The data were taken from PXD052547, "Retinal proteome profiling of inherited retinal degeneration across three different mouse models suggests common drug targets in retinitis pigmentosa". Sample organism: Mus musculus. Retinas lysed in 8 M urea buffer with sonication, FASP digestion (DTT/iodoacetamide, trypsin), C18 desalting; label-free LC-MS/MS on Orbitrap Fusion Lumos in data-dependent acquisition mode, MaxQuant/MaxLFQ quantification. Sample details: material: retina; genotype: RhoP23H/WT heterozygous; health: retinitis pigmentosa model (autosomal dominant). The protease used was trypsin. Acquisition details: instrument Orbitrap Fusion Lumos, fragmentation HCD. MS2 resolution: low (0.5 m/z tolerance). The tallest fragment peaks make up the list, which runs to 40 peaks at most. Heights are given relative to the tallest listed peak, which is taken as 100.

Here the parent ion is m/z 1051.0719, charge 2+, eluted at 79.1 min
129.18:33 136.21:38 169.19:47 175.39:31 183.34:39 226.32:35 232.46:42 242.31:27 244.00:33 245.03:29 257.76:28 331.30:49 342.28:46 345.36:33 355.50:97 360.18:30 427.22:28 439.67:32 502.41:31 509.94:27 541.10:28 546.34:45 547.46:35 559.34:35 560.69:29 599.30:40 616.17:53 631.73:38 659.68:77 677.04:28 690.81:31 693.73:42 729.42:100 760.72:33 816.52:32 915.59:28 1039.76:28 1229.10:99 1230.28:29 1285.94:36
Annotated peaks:
729.42	y7
1229.10	y12
659.68	b6
331.30	y3
342.28	b3-H2O
546.34	b5
232.46	y2
183.34	b2-NH3
1285.94	b12
559.34	y5
760.72	b7
816.52	y8
175.39	y1
360.18	b3
1230.28	y12 isotope
915.59	y9
Peptide matches:
* KAC[+57.0215]ADITLAELVSGLEVVGR | high
Modified residues: carbamidomethylation on C3; Formula: C90H157N25O30S; Calculated monoisotopic mass: 2100.1249 Da; Precursor error: +2.1 ppm; Intensity explained: 46%; Cleavages seen: 12 of 19; Source protein: Guanine nucleotide-binding protein G(I)/G(S)/G(T) subunit beta-3 (Gnb3, Q61011); Position in protein: 23-42; Taxon: Mus musculus; Precursor neutral mass: 2100.129 Da; Order not fixed by the main ion series: K1-C3, A4-D5, A9-L11, G14-L15, E16-V17